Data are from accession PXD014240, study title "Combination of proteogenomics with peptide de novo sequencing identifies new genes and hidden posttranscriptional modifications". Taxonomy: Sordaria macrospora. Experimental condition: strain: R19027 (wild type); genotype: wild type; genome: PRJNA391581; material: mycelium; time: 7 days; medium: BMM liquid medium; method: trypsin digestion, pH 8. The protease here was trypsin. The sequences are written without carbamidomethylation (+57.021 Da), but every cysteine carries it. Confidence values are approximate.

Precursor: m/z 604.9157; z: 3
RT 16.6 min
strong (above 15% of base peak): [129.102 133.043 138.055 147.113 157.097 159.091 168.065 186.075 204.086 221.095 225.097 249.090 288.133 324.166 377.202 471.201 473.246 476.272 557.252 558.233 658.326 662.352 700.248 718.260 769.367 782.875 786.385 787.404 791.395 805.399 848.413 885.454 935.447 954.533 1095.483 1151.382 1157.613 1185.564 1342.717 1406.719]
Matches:
#1 SHVM(+15.99)SCCSGEWVTEK [99%]
Modified residues: oxidation on M4
Elemental formula: C73H113N21O27S3
Calculated monoisotopic mass: 1811.7277 Da
Intensity explained: 46%
Cleavages seen: 12 of 14
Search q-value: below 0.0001
Fragment assignments: y1+ at 147.113, y3+ at 377.202, y4+ at 476.272, y5+ at 662.352, y6+ at 791.395, y7+ at 848.413, y8+ at 935.447, y9+ at 1095.483, b2+ at 225.097, b3+ at 324.166, b4+ at 471.201, b5+ at 558.233, b6+ at 718.260, b10+ at 1151.382, y1-H2O+ at 129.102, b6-H2O+ at 700.248, C(cam) immonium at 133.043, W immonium at 159.091
Probable co-eluting peptide: M(+15.99)TPSGHNWVQGQGSGPR/3 at m/z 604.61, with b2+ at 249.090, y5+ at 473.246, y7+ at 658.326, y8+ at 786.385, y9+ at 885.454